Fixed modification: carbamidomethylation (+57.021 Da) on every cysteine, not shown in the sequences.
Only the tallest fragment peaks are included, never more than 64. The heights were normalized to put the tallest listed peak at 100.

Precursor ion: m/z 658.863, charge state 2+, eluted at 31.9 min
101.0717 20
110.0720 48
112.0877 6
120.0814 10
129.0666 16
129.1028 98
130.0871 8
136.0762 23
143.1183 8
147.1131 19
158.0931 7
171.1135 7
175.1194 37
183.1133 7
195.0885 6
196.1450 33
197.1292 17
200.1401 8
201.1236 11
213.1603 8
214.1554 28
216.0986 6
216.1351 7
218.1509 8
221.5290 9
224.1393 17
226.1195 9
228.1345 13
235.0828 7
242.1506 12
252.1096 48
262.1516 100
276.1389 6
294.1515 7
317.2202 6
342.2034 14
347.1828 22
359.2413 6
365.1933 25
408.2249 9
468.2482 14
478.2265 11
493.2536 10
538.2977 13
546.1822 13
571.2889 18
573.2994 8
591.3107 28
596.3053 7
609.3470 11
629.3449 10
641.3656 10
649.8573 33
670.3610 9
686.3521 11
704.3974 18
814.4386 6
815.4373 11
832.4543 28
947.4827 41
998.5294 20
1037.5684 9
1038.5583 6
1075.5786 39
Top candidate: QIKDQILTDSR - 99%
Modifications: none; Calculated mass: 1315.7096 Da; Matched intensity: 43%; Bond coverage: 8 of 10; Protein: WASH complex subunit 5 (WASHC5, Q12768); Order not shown by the fragments: Q1-I2, T8-D9
What each peak is: 175.1194 is y1, 262.1516 is y2, 478.2265 is y4, 591.3107 is y5, 704.3974 is y6, 832.4543 is y7, 947.4827 is y8, 1075.5786 is y9, 538.2977 is y9^2, 242.1506 is b2, 158.0931 is y1-17, 573.2994 is y5-18, 814.4386 is y7-18, 224.1393 is b2-18, 468.2482 is b4-17, 596.3053 is b5-17, 1037.5684 is b9-18, 1038.5583 is b9-17, 101.0717 is a1, 214.1554 is a2, 649.8573 is p-18^2, 112.0877 is Imm-R-17

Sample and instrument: Sample origin: Homo sapiens. The sample: material: liver tissue; method: LC-MS/MS, Q Exactive HF. Protease: trypsin. For these spectra the fragmentation method was HCD.